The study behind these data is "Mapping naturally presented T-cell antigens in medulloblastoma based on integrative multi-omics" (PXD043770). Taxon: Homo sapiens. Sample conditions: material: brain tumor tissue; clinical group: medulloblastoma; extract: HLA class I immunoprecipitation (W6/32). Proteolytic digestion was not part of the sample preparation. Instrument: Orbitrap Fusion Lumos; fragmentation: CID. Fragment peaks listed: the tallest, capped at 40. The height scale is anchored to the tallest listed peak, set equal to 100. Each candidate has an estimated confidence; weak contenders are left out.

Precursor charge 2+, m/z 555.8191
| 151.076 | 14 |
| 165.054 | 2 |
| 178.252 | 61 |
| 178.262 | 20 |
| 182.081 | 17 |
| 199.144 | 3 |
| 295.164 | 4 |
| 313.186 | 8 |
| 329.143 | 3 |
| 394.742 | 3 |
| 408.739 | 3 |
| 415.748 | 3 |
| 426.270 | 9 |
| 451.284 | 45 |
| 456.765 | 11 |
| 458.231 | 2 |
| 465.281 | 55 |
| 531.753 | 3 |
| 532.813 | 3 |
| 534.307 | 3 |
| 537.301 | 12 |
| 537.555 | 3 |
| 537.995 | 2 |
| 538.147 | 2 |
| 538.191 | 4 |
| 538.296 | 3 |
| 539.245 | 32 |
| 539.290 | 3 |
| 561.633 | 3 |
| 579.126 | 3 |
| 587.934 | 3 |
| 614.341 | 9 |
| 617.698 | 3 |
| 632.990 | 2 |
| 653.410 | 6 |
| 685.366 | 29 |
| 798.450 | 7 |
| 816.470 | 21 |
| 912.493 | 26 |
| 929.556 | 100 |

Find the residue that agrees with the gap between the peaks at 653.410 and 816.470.
Delta = 163.060; match: tyrosine (Y) (residue mass 163.063).

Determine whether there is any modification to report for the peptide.
None to report.

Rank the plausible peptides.
1. VVNIARYLY (confidence 99%)

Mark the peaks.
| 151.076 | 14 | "?"
| 165.054 | 2 | "?"
| 178.252 | 61 | "?"
| 178.262 | 20 | "?"
| 182.081 | 17 | "y1"
| 199.144 | 3 | "b2"
| 295.164 | 4 | "y2"
| 313.186 | 8 | "b3"
| 329.143 | 3 | "?"
| 394.742 | 3 | "?"
| 408.739 | 3 | "b7^2"
| 415.748 | 3 | "?"
| 426.270 | 9 | "b4"
| 451.284 | 45 | "?"
| 456.765 | 11 | "b8-17^2"
| 458.231 | 2 | "y3"
| 465.281 | 55 | "b8^2"
| 531.753 | 3 | "?"
| 532.813 | 3 | "?"
| 534.307 | 3 | "?"
| 537.301 | 12 | "?"
| 537.555 | 3 | "?"
| 537.995 | 2 | "?"
| 538.147 | 2 | "?"
| 538.191 | 4 | "?"
| 538.296 | 3 | "?"
| 539.245 | 32 | "?"
| 539.290 | 3 | "?"
| 561.633 | 3 | "?"
| 579.126 | 3 | "?"
| 587.934 | 3 | "?"
| 614.341 | 9 | "?"
| 617.698 | 3 | "?"
| 632.990 | 2 | "?"
| 653.410 | 6 | "b6"
| 685.366 | 29 | "y5"
| 798.450 | 7 | "y6"
| 816.470 | 21 | "b7"
| 912.493 | 26 | "y7"
| 929.556 | 100 | "b8"

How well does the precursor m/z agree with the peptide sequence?
Calc. m/z 555.8189, error +0.3 ppm.

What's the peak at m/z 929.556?
mz=929.556; ion=b8; description=the first 8 residues (VVNIARYL), charge 1+

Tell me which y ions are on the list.
y1, y2, y3, y5, y6 and y7.